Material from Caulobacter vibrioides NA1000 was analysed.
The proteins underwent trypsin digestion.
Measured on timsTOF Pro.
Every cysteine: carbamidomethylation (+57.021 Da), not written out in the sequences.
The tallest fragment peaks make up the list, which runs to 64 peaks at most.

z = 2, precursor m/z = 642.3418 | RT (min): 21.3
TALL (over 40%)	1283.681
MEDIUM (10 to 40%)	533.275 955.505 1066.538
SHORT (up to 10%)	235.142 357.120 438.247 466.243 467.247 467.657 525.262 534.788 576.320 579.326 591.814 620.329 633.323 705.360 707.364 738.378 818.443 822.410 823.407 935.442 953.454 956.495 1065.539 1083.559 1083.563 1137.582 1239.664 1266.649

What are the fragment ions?
parent (1283.681), y_9 (955.505), b_10 (1066.538), y_10-H2O^2 (533.275), y_10 (1083.563), y_7 (705.360), b_9 (953.454), y_8 (818.443), y_6 (576.320), y_10-H2O (1065.539), b_5 (579.326), b_11 (1137.582), a_4 (438.247), b_10-NH3^2 (525.262), b_4 (466.243), y_11^2 (591.814), b_9-H2O (935.442), b_8 (822.410)

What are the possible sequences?
  TVQHLEGGMLAK 0.99

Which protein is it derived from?
Membrane fusion protein (MFP) family protein (rsaE, A0A0H3C6E1), residues 58 to 69.